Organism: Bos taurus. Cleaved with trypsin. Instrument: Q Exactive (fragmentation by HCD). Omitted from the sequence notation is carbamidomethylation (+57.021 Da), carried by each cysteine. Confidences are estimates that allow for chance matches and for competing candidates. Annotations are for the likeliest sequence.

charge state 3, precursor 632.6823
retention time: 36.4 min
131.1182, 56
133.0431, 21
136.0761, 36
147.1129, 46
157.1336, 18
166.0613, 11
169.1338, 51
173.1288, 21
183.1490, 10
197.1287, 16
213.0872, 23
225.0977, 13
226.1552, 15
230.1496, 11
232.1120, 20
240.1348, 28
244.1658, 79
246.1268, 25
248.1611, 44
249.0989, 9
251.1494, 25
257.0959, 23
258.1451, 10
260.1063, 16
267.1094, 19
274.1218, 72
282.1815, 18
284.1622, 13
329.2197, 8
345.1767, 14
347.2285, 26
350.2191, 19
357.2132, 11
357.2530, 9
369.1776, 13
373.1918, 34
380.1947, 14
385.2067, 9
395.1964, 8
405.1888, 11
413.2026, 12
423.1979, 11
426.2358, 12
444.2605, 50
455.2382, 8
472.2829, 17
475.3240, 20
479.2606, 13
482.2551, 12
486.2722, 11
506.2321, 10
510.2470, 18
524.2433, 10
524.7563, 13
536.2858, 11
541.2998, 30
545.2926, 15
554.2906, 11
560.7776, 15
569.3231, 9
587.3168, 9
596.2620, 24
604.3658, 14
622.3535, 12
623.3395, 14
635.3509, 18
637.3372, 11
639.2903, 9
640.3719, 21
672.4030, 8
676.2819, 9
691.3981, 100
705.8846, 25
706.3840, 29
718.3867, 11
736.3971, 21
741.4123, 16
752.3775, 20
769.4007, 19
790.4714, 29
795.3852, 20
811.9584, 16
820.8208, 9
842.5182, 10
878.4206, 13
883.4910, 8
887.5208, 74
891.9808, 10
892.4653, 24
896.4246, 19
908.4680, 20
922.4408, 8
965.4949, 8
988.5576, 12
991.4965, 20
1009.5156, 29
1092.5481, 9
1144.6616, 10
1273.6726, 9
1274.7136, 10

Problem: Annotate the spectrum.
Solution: 147.1129: y1 | 248.1611: y2 | 347.2285: y3 | 475.3240: y4 | 604.3658: y5 | 691.3981: y6 | 790.4714: y7 | 887.5208: y8 | 444.2605: y8²⁺ | 988.5576: y9 | 1144.6616: y10 | 705.8846: y12²⁺ | 811.9584: y14²⁺ | 891.9808: y15²⁺ | 274.1218: b2 | 373.1918: b3 | 486.2722: b4 | 623.3395: b5 | 752.3775: b6 | 908.4680: b7 | 1009.5156: b8 | 230.1496: y2-H2O | 329.2197: y3-H2O | 991.4965: b8-H2O | 246.1268: a2 | 284.1622: int PVS | 345.1767: int SEK | 350.2191: int VLH | 357.2132: int EKV | 380.1947: int LHE | 385.2067: int TPVS | 405.1888: int HEK[Formyl]-H2O | 413.2026: int PVSE | 423.1979: int HEK[Formyl] | 479.2606: int VLHE | 510.2470: int CVLH | 524.2433: int HEK[Formyl]T | 536.2858: int LHEK[Formyl] | 541.2998: int PVSEK | 640.3719: int PVSEKV | 133.0431: imm(C(cam)) | 706.3840: y12²⁺ isotope

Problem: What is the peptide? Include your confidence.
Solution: LCVLHEK[Formyl]TPVSEKVTK, 90%

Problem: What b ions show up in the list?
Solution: b2, b3, b4, b5, b6, b7 and b8.

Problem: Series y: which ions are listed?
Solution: y1, y2, y3, y4, y5, y6, y7, y8, y9, y10, y12, y14 and y15.

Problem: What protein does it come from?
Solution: Albumin (ALB, P02769), residues 483 to 498.